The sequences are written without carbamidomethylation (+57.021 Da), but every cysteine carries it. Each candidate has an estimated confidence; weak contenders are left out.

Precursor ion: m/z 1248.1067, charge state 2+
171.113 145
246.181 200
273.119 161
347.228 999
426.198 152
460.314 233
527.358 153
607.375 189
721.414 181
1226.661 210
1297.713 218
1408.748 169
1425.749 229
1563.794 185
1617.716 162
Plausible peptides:
* VADGTCPMTHQASFLSANFLTVK | 90%
Matched intensity: 86%
Neutral mass: 2494.199 Da
Fragment annotation: 246.181 y2, 347.228 y3, 460.314 y4, 607.375 y5, 721.414 y6, 1226.661 y11, 1297.713 y12, 1425.749 y13, 171.113 b2, 1408.748 y13-NH3, 426.198 b5-H2O, 273.119 internal SAN

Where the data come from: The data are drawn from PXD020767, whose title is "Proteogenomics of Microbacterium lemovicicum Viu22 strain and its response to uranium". The analysed material came from Microbacterium sp. LEw-1055. Proteins separated by SDS-PAGE, bands sliced and digested with trypsin; peptides analysed by nanoLC-MS/MS on a Q Exactive HF with a 180-min gradient. The sample: strain: Viu22. The sample was digested using trypsin. Analysis was carried out on Q Exactive HF.